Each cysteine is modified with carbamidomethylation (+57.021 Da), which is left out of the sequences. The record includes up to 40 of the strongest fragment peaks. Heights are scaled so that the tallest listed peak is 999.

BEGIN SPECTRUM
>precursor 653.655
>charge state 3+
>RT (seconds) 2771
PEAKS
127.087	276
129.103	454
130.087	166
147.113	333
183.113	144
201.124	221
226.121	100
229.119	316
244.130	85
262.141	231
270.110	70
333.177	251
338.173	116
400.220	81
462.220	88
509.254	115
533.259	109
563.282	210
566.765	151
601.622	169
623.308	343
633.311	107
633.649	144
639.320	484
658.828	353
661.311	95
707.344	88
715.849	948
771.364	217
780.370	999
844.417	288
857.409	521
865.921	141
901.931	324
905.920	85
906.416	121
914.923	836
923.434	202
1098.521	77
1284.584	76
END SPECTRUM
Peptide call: LDK[+43.0058]ENALDRAEQAEADK
Estimated probability: 75%
Alternatives: LDK[+43.0058]ENAIDRAEQAEADK (confidence 15%)
I/L variants: identical fragment masses.
Ions assigned for the first candidate:
- 147.11: y1
- 262.14: y2
- 333.18: y3
- 462.22: y4
- 533.26: y5
- 661.31: y6
- 509.25: y9²⁺
- 566.77: y10²⁺
- 623.31: y11²⁺
- 658.83: y12²⁺
- 715.85: y13²⁺
- 780.37: y14²⁺
- 865.92: y15²⁺
- 923.43: y16²⁺
- 229.12: b2
- 400.22: b3
- 129.10: y1-H2O
- 130.09: y1-NH3
- 244.13: y2-H2O
- 771.36: y14-H2O²⁺
- 857.41: y15-NH3²⁺
- 914.92: y16-NH3²⁺
- 201.12: a2

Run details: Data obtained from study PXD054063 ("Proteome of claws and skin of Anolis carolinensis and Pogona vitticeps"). Organisms in this study: Anolis carolinensis and Pogona vitticeps. Experimental condition: material: back skin. Proteins were cut into peptides with trypsin. Instrument used: Orbitrap Exploris 480. Fragmentation used: HCD.